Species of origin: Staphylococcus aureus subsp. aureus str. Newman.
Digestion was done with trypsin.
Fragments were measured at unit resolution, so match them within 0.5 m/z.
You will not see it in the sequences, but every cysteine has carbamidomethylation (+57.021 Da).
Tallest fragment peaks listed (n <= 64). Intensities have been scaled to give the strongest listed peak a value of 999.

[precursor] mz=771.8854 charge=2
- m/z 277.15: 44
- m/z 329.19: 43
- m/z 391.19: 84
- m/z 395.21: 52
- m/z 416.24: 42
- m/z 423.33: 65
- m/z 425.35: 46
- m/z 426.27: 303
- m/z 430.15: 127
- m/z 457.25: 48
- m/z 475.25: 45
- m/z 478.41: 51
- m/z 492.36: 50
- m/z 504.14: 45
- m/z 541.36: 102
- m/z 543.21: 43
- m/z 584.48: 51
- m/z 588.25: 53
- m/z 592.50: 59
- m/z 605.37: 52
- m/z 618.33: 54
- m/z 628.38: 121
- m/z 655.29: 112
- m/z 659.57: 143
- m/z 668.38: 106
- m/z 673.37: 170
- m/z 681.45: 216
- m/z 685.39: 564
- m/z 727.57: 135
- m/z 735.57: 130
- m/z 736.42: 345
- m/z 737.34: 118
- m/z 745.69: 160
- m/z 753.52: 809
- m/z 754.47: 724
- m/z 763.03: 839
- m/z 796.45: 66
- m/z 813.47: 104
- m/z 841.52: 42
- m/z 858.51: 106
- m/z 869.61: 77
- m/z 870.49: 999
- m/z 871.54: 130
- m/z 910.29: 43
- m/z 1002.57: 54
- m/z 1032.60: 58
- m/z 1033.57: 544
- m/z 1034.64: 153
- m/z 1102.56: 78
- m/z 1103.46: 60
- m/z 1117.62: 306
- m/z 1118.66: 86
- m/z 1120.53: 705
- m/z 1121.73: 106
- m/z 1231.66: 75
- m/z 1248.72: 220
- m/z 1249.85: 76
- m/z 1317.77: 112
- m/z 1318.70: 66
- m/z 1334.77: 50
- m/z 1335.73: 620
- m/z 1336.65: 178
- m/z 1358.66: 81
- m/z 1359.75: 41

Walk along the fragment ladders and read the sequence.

The precursor sits at m/z 771.8854 with charge 2+, so the neutral mass is 1541.756 Da.

y series, reading in from the C-terminus, initial value water plus a proton (19.018):
y? 426.27: +407.25 = unidentified residues
y? 541.36: +115.09 = D
y? 628.38: +87.02 = S
y? 685.39: +57.01 = G
y? 813.47: +128.08 = K/Q
y? 870.49: +57.02 = G
y? 1033.57: +163.08 = Y
y? 1120.53: +86.96 = S
y? 1248.72: +128.19 = K/Q
y? 1335.73: +87.01 = S
Last y ion to whole peptide (MH+): 207.03 = unidentified residues

The b ions, taken from the N-terminus, build up from a proton (1.007):
b? 423.33: +422.32 = unidentified residues
b? 673.37: +250.04 = perhaps H + L/I, or S + Y (order unknown)
b? 858.51: +185.14 = perhaps A + N, or G + K/Q (order unknown)
b? 1002.57: +144.06 = perhaps G + S (order unknown)
b? 1117.62: +115.05 = D
b? 1358.66: +241.04 = perhaps K/Q + L/I (order unknown)
(MH+ - H2O) less the final b ion: 166.09 = unidentified residues

Reading, N- to C-terminus: (207.03 Da)S(K/Q)SYG(K/Q)GSD(241.04 Da)(166.09 Da) (unresolved stretches are given as masses).

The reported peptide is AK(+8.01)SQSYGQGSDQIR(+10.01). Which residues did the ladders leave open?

Gap 207.03 -> AK(+8.01) (207.146)
Gap 241.04 -> QI (241.143)
Gap 166.09 -> R(+10.01) (166.109)
Its calculated mass is 1541.755 Da, and the precursor gives 1541.756.

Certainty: 0.99
Peak identities: b(3)-H2O = 277.15 | a(4) = 395.21 | b(4) = 423.33 | y(3) = 426.27 | b(5)-H2O = 492.36 | y(4) = 541.36 | y(5) = 628.38 | b(6)-H2O = 655.29 | y(12)-H2O²⁺ = 659.57 | y(6)-NH3 or y(12)²⁺ = 668.38 | b(6) = 673.37 | y(6) = 685.39 | y(13)-H2O²⁺ = 727.57 | y(13)²⁺ = 736.42 | parent-H2O²⁺ = 763.03 | y(7)-NH3 = 796.45 | y(7) = 813.47 | b(8)-NH3 = 841.52 | b(8) = 858.51 | y(8) = 870.49 | y(8)+i = 871.54 | b(10) = 1002.57 | y(9) = 1033.57 | y(9)+i = 1034.64 | y(10)-H2O = 1102.56 | b(11) = 1117.62 | b(11)+i = 1118.66 | y(10) = 1120.53 | y(11)-NH3 = 1231.66 | y(11) = 1248.72 | y(11)+i = 1249.85 | y(12) = 1335.73 | y(12)+i = 1336.65 | b(13) = 1358.66 | b(13)+i = 1359.75